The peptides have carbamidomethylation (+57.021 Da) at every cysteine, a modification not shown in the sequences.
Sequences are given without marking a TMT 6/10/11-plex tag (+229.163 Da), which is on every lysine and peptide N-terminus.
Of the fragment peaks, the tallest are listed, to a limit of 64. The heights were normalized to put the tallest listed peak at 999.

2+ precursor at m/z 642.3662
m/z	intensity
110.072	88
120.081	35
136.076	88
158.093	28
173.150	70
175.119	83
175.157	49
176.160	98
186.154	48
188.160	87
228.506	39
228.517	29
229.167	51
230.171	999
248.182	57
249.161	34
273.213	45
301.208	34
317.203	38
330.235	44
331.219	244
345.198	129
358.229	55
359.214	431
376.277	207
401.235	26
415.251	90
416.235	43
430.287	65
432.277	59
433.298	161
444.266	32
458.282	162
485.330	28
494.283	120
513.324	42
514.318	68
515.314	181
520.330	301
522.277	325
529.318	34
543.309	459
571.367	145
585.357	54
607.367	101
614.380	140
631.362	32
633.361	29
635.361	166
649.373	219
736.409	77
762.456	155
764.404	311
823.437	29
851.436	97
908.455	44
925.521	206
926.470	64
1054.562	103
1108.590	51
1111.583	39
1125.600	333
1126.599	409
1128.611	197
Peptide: EYLESGK
Conf.: 90%
Also possible: EYIESGK (prob. 5%)
These differ only by I and L, which have the same mass.
Molecular formula: C52[13C]8H96N10[15N]2O18
Calculated monoisotopic mass: 1282.7175 Da
Precursor mass error: +0.3 ppm
Intensity explained: 52%
Backbone bonds with an ion: 6 of 6
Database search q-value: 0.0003
Peak annotations, assuming the first: 136.076 = imm. Y; 230.171 = whole tag; 331.219 = a(1); 359.214 = b(1); 376.277 = y(1); 433.298 = y(2); 494.283 = a(2); 520.330 = y(3); 522.277 = b(2); 607.367 = a(3); 631.362 = y(4)-18; 633.361 = prec-18^2; 635.361 = b(3); 649.373 = y(4); 736.409 = a(4); 762.456 = y(5); 764.404 = b(4); 823.437 = a(5); 851.436 = b(5); 908.455 = b(6); 925.521 = y(6)

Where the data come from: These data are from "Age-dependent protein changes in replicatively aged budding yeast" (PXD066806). The specimen is from Saccharomyces cerevisiae. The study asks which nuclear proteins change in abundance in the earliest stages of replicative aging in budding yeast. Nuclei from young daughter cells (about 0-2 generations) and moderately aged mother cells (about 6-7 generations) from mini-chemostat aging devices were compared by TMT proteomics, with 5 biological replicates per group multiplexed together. Conditions of this sample: strain: BY4743 (diploid); material: isolated nuclei. Protease: trypsin. Spectra from Q Exactive.